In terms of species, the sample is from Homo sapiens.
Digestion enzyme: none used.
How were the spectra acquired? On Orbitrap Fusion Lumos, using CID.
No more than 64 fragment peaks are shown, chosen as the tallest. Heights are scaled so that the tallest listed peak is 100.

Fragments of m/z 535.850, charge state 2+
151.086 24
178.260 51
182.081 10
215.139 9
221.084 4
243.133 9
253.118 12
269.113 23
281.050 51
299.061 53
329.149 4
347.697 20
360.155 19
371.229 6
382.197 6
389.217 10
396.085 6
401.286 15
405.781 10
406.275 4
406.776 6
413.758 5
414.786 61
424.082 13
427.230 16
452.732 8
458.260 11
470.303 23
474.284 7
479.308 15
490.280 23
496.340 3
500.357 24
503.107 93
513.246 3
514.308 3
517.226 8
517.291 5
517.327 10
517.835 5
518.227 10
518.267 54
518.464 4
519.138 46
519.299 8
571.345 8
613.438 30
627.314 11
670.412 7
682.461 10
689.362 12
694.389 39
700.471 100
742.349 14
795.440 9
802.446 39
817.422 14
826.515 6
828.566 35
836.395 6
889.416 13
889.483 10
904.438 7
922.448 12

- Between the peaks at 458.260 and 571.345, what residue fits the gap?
  The observed gap, 113.085, agrees with the residue mass of leucine or isoleucine (L/I), 113.084.

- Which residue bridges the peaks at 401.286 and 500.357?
  The gap is 99.071, which matches valine (V), residue mass 99.068.

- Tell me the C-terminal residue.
  Leucine or isoleucine, L/I.

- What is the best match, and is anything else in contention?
  1) LEKSLVRLL (prob. 99%)

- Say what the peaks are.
    401.286 y3 +RLL
  500.357 y4 +V
  613.438 y5 +L
  700.471 y6 +S
  828.566 y7 +K
  414.786 y7++
  479.308 y8++ +E
  243.133 b2 +LE
  371.229 b3 +K
  458.260 b4 +S
  571.345 b5 +L
  670.412 b6 +V
  826.515 b7 +R
  413.758 b7++
  470.303 b8++ +L
  682.461 y6-H2O
  405.781 y7-H2O++
  406.275 y7-NH3++
  215.139 a2

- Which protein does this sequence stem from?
  Ribonuclease pancreatic (RNASE1, P07998), residues 3 to 11.

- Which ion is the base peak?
  At m/z 700.471: y6, corresponding to the last 6 residues (SLVRLL), charge 1+.

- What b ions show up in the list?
  b2, b3, b4, b5, b6, b7 and b8.

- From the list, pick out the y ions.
  y3, y4, y5, y6, y7 and y8.